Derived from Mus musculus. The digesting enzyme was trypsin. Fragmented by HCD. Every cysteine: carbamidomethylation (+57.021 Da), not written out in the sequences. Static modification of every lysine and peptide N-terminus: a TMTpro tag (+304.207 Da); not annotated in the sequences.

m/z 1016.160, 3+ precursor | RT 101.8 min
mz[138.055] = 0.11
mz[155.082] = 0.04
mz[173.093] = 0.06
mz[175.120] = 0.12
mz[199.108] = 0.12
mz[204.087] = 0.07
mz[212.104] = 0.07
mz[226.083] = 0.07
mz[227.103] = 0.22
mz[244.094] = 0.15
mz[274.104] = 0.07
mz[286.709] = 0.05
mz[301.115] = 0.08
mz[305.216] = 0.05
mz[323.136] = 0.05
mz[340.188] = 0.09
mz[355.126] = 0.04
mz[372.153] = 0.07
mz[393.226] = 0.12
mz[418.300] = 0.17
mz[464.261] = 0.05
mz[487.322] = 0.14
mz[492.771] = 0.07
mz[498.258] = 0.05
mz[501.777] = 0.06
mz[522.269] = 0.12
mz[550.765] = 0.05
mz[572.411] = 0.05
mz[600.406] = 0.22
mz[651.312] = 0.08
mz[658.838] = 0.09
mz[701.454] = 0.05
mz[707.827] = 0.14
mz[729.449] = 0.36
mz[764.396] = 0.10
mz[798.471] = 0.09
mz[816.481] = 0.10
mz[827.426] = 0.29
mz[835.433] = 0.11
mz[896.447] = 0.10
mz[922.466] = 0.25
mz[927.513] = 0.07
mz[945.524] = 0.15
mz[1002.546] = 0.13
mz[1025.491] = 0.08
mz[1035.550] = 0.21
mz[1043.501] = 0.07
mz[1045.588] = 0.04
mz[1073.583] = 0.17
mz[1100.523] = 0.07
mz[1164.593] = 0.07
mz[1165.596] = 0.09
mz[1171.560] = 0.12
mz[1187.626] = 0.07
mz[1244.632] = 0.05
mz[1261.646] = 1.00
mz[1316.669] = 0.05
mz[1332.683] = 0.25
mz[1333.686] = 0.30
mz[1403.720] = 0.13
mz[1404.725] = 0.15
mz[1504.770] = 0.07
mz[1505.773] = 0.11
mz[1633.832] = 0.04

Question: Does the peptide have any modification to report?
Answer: Yes. On the peptide: phosphorylation on S2.

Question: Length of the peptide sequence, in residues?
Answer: It has 26 residues.

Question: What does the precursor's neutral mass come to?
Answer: 3045.458 Da; that is (m/z − 1.00728) times 3.

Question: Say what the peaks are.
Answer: internal AT-H2O (155.082), internal AT (173.093), y1 (175.120), internal PE-CO (199.108), internal NE-H2O (226.083), internal PE (227.103), internal NE (244.094), internal SEG (274.104), internal NEG (301.115), cleaved tag (305.216), internal PEL (340.188), internal EGAN (372.153), y3 (393.226), b1 (418.300), b2-H3PO4 (487.322), internal PELSA (498.258), y4 (522.269), b3-H3PO4 (600.406), y5 (651.312), b4-H3PO4 (729.449), y6 (764.396), b5-H3PO4 (816.481), b4 (827.426), y7 (835.433), b5-H2O (896.447), y8 (922.466), b6-H3PO4 (945.524), b7-H3PO4 (1002.546), b6-H2O (1025.491), y9 (1035.550), b6 (1043.501), b8-H3PO4 (1073.583), b7 (1100.523), y10 (1164.593), y10 M+1 (1165.596), b8 (1171.560), b9-H3PO4 (1187.626), y11 (1261.646), b10-H3PO4 (1316.669), y12 (1332.683), y12 M+1 (1333.686), y13 (1403.720), y13 M+1 (1404.725), y14 (1504.770), y14 M+1 (1505.773)

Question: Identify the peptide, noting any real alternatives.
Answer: LS(+79.97)LESEGANEGATAAPELSALEEAFR - 99%

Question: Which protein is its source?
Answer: Tubulin polymerization-promoting protein (Tppp, Q7TQD2), residues 30 to 55.

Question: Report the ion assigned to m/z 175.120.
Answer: The peak at m/z 175.120 is y1: the last residue (R), charge 1+.